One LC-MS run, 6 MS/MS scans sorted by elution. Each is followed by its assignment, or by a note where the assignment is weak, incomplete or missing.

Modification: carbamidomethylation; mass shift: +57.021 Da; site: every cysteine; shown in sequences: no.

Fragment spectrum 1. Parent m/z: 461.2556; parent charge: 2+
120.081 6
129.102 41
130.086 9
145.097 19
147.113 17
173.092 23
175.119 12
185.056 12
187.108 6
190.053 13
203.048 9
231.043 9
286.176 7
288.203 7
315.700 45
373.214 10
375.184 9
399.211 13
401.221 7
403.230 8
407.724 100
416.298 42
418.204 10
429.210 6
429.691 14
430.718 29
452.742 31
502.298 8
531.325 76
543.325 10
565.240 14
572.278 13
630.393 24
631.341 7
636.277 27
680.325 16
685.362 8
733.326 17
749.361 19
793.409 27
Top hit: KLEEFQK
Confidence in the match: 0.90
Peak assignments: y1-H2O+ 129.102, precursor-NH3++ 452.742, y6+ 793.409, y1+ 147.113, y5+ 680.325, y1-NH3+ 130.086, immonium F 120.081

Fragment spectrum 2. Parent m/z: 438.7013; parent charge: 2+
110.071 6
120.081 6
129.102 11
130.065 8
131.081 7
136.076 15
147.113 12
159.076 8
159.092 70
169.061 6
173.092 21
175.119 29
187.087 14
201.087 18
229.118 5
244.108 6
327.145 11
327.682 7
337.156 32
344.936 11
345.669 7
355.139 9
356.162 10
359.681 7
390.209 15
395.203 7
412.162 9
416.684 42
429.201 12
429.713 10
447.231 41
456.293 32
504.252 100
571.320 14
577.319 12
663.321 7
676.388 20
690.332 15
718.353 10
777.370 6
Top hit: EGWGGGGTR
Confidence in the match: 0.99
Peak assignments: y6+ 504.252, immonium W 159.092, y5+ 447.231, y7-NH3++ 337.156, y1+ 175.119, y7+ 690.332, y4+ 390.209, b4-H2O+ 412.162, b3-H2O+ 355.139, a2+ 159.076, y7++ 345.669, b2-H2O+ 169.061, int(GW) 244.108

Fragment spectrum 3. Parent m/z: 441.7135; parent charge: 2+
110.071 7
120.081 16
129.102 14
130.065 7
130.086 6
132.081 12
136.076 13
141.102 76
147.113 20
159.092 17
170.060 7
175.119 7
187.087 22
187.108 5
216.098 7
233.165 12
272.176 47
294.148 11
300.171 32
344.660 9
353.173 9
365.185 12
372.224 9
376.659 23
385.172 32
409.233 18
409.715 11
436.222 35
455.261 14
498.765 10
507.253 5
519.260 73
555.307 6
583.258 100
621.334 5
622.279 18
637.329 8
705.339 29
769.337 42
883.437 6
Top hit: LWM(ox)AAM(ox)K
Confidence in the match: 0.99
Peak assignments: y5+ 583.258, y5-CH4SO+ 519.260, a2+ 272.176, y6+ 769.337, y4+ 436.222, b2+ 300.171, y6++ 385.172, y6-CH4SO+ 705.339, y6-NH3++ 376.659, y1+ 147.113, immonium W 159.092, y1-H2O+ 129.102, y3+ 365.185, precursor-CH4SO++ 409.715, y2+ 294.148, y6-CH4SO++ 353.173, y4-CH4SO+ 372.224, y1-NH3+ 130.086

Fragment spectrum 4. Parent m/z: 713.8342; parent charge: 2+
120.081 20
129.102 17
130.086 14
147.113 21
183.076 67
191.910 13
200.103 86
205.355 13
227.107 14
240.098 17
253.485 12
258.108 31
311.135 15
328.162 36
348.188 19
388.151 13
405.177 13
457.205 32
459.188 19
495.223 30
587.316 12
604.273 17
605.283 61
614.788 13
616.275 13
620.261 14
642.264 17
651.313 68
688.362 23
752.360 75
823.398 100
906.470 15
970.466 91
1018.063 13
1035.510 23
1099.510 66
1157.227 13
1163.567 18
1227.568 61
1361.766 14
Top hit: AQQEFATGVM(ox)SNK
Confidence in the match: 0.99
Peak assignments: y8+ 823.398, y9+ 970.466, b2+ 200.103, y7+ 752.360, y6+ 651.313, b2-NH3+ 183.076, y10+ 1099.510, y11-H2O++ 605.283, y11+ 1227.568, b3+ 328.162, b4+ 457.205, int(QE) 258.108, y4+ 495.223, y7-CH4SO+ 688.362, y10-CH4SO+ 1035.510, y1+ 147.113, immonium F 120.081, y3+ 348.188, y11-CH4SO+ 1163.567, b5+ 604.273, int(QE-H2O) 240.098, y1-H2O+ 129.102, y9-CH4SO+ 906.470, b3-NH3+ 311.135, y1-NH3+ 130.086, int(QEF) 405.177, y6-CH4SO+ 587.316

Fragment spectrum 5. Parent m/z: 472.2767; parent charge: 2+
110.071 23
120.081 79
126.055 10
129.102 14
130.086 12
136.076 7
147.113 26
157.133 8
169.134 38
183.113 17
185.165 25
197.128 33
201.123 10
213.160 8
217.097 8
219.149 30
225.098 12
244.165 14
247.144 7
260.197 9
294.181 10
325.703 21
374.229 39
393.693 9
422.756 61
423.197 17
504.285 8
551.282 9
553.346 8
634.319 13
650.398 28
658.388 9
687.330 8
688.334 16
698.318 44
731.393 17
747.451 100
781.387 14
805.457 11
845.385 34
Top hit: VIQEIVDK
Confidence in the match: 0.55
Peak assignments: y1+ 147.113, a2+ 185.165, y6+ 731.393, y1-H2O+ 129.102, y1-NH3+ 130.086, b2+ 213.160

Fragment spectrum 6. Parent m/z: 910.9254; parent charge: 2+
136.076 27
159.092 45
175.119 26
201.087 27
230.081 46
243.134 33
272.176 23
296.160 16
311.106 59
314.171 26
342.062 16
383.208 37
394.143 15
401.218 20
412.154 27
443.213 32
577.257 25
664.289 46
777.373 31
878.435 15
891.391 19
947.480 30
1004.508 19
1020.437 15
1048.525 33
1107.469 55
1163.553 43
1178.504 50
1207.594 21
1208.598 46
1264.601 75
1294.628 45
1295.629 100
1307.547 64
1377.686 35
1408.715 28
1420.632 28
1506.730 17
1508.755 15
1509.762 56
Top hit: LTWLEASEIEDEEEK
Confidence in the match: 0.90
Peak assignments: y11+ 1307.547, y9+ 1107.469, y10+ 1178.504, immonium W 159.092, b3-H2O+ 383.208, y12+ 1420.632, b3+ 401.218, y7+ 891.391, y8+ 1020.437
Apparently also in the isolation window: EALELTDTGLLSGSEER, 2+, precursor 910.45. Ions: y1+ 175.119, b2+ 201.087, b3+ 314.171, b4+ 443.213, y5+ 577.257, y6+ 664.289, y7+ 777.373, y9+ 947.480, y10+ 1048.525, y11+ 1163.553, y12+ 1264.601, y13+ 1377.686, y14+ 1506.730

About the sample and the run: Sample source (organism): Homo sapiens. The study compares the proteomes of primary human blood monocyte-derived macrophages with the macrophage-like cell line models THP-1 and BLaER1. Cells were left untreated or stimulated with IFN-gamma or IL-4 for 6, 24 or 48 hours and analysed by label-free proteomics alongside metabolic assays. These runs are primary macrophages from one donor, IFN-gamma-stimulated or untreated at 48 hours. Experimental condition: material: PBMC-derived macrophages; treatment: IFN-gamma; dose: 10 ng/mL; time: 48 h; medium: RPMI-1640 with 5% human serum and M-CSF. The protease here was trypsin. Which instrument and fragmentation? Orbitrap Exploris 480 and HCD.